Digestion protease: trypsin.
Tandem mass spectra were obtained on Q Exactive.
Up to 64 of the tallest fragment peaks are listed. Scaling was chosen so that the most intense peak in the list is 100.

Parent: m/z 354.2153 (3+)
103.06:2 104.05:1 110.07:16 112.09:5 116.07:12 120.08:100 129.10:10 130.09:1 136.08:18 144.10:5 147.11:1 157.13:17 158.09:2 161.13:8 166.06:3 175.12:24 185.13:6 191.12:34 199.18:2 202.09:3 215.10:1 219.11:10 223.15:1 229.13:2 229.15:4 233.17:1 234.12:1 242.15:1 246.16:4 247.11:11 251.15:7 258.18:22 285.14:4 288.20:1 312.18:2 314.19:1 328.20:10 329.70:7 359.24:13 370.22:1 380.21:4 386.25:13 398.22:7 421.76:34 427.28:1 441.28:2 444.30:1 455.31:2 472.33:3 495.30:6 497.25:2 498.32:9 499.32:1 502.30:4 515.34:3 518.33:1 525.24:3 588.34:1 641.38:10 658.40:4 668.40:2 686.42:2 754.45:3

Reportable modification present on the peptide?
Yes, it has methylation on E5.

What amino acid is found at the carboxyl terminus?
Residue: arginine (R).

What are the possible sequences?
AFALE[Methyl]ALRR
Chance of being right: 0.90

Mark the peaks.
imm. R-NH3 112.09, imm. F 120.08, internal AL-CO 157.13, y1-NH3 158.09, y1 175.12, internal AL 185.13, a2 191.12, internal E[Methyl]A 215.10, b2 219.11, y2-NH3 314.19, y5(2+) 329.70, y6(2+) 386.25, y7(2+) 421.76, y3-NH3 427.28, y3 444.30, y8(2+) 495.30, y4-NH3 498.32, y4 515.34, y5-NH3 641.38, y5 658.40

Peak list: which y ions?
y1, y3, y4, y5, y6, y7 and y8.

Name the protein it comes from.
60S ribosomal protein L10 (NCU08964, Q7S7F0), residues 146 to 154.

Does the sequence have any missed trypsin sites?
n = 1; after R8.